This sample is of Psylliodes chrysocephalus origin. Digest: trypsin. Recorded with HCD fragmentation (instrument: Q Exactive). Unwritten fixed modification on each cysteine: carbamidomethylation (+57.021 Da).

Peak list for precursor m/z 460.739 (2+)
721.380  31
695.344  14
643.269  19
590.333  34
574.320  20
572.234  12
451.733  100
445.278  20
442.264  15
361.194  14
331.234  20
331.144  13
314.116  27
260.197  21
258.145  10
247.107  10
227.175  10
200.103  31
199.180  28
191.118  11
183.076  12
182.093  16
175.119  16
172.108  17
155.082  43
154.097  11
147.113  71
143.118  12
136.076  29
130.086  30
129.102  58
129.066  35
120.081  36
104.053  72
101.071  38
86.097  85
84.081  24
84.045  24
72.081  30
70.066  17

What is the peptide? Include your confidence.
QAMMQALK
Probability: 0.99

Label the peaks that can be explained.
- 147.113: y1
- 260.197: y2
- 331.234: y3
- 590.333: y5
- 721.380: y6
- 361.194: y6^2+
- 200.103: b2
- 331.144: b3
- 129.102: y1-H2O
- 130.086: y1-NH3
- 442.264: y4-NH3
- 182.093: b2-H2O
- 183.076: b2-NH3
- 314.116: b3-NH3
- 572.234: b5-H2O
- 643.269: b6-H2O
- 101.071: a1
- 172.108: a2
- 451.733: precursor-H2O^2+
- 84.045: imm Q-NH3
- 84.081: imm K-NH3
- 86.097: imm L/I
- 104.053: imm M

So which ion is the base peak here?
m/z 451.733 is precursor-H2O^2+: the whole peptide after loss of water.

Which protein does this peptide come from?
Troponin T (PSYICH_LOCUS3557, A0A9P0CMD6), residues 131 to 138.

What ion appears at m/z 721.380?
The annotation at m/z 721.380 is y6, which stands for the last 6 residues (MMQALK), charge 1+.